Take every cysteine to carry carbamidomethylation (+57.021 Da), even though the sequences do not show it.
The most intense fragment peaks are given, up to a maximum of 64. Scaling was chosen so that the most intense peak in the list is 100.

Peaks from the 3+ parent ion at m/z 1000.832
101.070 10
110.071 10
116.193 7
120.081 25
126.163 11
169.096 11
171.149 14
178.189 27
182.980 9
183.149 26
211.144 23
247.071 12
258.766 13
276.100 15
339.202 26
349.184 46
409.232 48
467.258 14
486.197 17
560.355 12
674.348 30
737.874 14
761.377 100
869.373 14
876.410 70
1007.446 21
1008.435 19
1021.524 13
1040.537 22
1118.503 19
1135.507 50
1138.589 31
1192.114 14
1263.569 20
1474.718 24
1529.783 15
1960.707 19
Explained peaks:
349.184  y3+
674.348  y6+
761.377  y7+
876.410  y8+
1007.446  y9+
1135.507  y10+
1263.569  y11+
1138.589  b10+
486.197  b4-H2O+
1021.524  b9-H2O+
183.149  internal-PL-CO
211.144  internal-PL
276.100  internal-M[Oxidation]Q
339.202  internal-PLQ
101.070  Imm-Q
110.071  Imm-H
120.081  Imm-F
Sequence: EVM[Oxidation]QVLSHVVLEFPLQQMDSPLDSSR, 90%
PTMs: oxidation on M3
Chemical formula: C130H210N34O43S2
Calculated mass: 2999.4732 Da
Intensity explained: 61%
Bonds covered: 8 of 25
Observed mass: 2999.474 Da
Residues the ladder does not order: E1-V10, L11-L15, P21-D23, S24-R26

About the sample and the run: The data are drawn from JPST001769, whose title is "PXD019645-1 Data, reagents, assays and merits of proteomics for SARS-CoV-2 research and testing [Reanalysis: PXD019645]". The digest was prepared with trypsin. The data come from Orbitrap Fusion Lumos.